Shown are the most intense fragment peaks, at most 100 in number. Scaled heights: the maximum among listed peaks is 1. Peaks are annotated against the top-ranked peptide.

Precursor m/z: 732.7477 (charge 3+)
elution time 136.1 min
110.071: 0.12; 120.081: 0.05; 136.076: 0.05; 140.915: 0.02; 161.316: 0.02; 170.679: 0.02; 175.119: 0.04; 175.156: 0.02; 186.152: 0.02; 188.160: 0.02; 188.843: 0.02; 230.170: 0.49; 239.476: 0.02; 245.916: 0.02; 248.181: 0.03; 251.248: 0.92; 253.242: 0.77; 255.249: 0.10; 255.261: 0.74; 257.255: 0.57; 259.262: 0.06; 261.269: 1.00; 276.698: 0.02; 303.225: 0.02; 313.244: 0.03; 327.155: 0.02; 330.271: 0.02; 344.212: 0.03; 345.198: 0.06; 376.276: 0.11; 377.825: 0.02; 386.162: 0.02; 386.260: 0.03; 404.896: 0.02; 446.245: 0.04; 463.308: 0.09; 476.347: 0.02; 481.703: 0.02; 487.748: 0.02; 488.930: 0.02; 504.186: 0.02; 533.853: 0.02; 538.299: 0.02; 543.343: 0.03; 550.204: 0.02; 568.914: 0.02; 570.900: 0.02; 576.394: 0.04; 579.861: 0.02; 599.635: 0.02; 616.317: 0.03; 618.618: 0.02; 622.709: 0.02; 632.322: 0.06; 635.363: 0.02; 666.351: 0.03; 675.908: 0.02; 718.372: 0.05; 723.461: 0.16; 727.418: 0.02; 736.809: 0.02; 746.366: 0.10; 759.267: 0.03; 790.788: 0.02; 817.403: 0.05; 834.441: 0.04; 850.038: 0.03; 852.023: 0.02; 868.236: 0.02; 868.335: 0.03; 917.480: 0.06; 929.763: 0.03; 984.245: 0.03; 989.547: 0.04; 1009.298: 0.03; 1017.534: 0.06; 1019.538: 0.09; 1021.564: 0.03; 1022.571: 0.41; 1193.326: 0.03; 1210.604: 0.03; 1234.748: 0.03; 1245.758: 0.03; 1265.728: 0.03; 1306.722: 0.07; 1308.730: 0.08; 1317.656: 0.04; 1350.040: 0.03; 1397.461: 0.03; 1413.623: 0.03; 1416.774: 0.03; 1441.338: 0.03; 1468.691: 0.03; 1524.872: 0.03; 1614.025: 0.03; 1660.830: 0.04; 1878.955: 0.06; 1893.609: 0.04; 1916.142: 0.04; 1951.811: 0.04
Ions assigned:
- 376.276: y1
- 463.308: y2
- 576.394: y3
- 723.461: y4
- 1022.571: y7
- 345.198: b1
- 446.245: b2
- 632.322: b3
- 746.366: b4
- 817.403: b5
- 718.372: a4
- 120.081: imm F
- 230.170: whole tag
Top hit: [+229.1629]-DTWNAK[+229.1629]PSDFLSK[+229.1629]
Posterior probability: 0.90
PTMs: a TMT 6/10/11-plex tag on the N-terminus, a TMT 6/10/11-plex tag on K6 and a TMT 6/10/11-plex tag on K13
Molecular formula: C92[13C]12H161N20[15N]3O28
Precursor mass error: +0.8 ppm
Matched intensity: 20%
Measured neutral mass: 2195.221 Da
Residues the ladder does not order: P7-D9

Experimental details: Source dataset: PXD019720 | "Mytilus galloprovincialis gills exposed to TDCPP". The sample derives from Mytilus galloprovincialis. Experimental condition: run type: fraction series; material: gills; mixed conditions: control, solvent control (acetone) and TDCPP 10 µg/L at 7 and 28 days; extract: high pH reversed-phase peptide fraction; fraction: fraction 6. Digested with trypsin. Analysis was carried out on LTQ Orbitrap Elite.